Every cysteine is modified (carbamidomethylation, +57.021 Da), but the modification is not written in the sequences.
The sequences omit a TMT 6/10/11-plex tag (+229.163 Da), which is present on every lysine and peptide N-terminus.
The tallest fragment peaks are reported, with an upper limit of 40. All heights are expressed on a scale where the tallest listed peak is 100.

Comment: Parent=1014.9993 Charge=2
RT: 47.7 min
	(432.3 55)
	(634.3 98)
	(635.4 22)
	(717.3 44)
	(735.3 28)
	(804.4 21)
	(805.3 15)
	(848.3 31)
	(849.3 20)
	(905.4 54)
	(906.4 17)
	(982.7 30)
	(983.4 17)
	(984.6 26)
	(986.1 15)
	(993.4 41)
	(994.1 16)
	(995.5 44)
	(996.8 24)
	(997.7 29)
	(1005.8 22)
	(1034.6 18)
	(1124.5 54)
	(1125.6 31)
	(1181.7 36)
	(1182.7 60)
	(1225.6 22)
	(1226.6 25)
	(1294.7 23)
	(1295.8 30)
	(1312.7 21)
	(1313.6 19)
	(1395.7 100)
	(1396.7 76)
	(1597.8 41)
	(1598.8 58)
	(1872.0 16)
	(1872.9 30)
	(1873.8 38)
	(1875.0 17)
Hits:
#1 SDSDTLFETSPSSVATR (near certain, 99%)
Modified residues: only the fixed ones
Chemical formula: C82[13C]4H138N21[15N]O34
Precursor mass error: -0.5 ppm
Explained intensity: 65%
Backbone bonds with an ion: 8 of 16
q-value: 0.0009
Annotated peaks: 1395.7 -> y13, 634.3 -> b4, 1396.7 -> y13 M+1, 432.3 -> b2, 1124.5 -> b8, 905.4 -> y9, 995.5 -> b7, 717.3 -> y7 or b5-H2O, 1597.8 -> y15, 1181.7 -> y11, 848.3 -> b6, 1125.6 -> b8 M+1, 735.3 -> b5, 1294.7 -> y12, 635.4 -> b4 M+1, 1005.8 -> parent-H2O++, 1225.6 -> b9, 1312.7 -> b10, 804.4 -> y8, 849.3 -> b6 M+1, 1313.6 -> b10 M+1, 1034.6 -> y10, 906.4 -> y9 M+1

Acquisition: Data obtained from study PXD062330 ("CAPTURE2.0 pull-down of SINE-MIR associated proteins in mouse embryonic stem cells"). Sample: Mus musculus. CAPTURE2.0 biotin pull-down eluates digested on S-Trap micro columns, TMTsixplex labelled and pooled; nanoLC on ACQUITY BEH C18 column coupled to Orbitrap Eclipse Tribrid, LC-MS/MS. The sample: strain: embryonic stem cells; material: cells; extract: CAPTURE2.0 biotin pull-down (biotinylated dCas9 with MIR-targeting sgRNAs). Digest: trypsin. Instrument = Orbitrap Eclipse; fragmentation = CID. Fragment m/z values are accurate only to about 0.5.